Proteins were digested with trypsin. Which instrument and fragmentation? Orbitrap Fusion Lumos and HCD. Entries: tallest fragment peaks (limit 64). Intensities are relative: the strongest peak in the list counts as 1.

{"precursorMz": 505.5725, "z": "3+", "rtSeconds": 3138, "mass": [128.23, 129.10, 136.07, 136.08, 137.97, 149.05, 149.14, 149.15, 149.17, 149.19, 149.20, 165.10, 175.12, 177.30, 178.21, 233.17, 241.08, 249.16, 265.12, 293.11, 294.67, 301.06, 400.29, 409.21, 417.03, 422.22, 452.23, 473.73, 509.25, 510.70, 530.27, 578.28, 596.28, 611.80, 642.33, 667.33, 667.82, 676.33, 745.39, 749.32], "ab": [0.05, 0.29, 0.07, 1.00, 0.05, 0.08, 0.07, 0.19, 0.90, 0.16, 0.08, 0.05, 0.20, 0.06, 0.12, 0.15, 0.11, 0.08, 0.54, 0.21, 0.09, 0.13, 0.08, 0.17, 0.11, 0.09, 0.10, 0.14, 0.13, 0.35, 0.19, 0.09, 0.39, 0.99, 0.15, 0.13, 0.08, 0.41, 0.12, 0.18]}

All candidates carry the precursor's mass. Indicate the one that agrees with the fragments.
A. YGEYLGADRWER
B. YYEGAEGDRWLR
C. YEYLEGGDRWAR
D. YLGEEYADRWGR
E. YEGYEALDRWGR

Best fit: C
Matches (b and y ions) = 2 for A, 3 for B, 8 for C, 2 for D and 4 for E.

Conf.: 99%
Peaks accounted for: 175.12 -> y1, 294.67 -> y4(2+), 409.21 -> y7(2+), 473.73 -> y8(2+), 530.27 -> y9(2+), 611.80 -> y10(2+), 676.33 -> y11(2+), 293.11 -> b2, 667.82 -> y11-NH3(2+), 265.12 -> a2, 136.08 -> imm. Y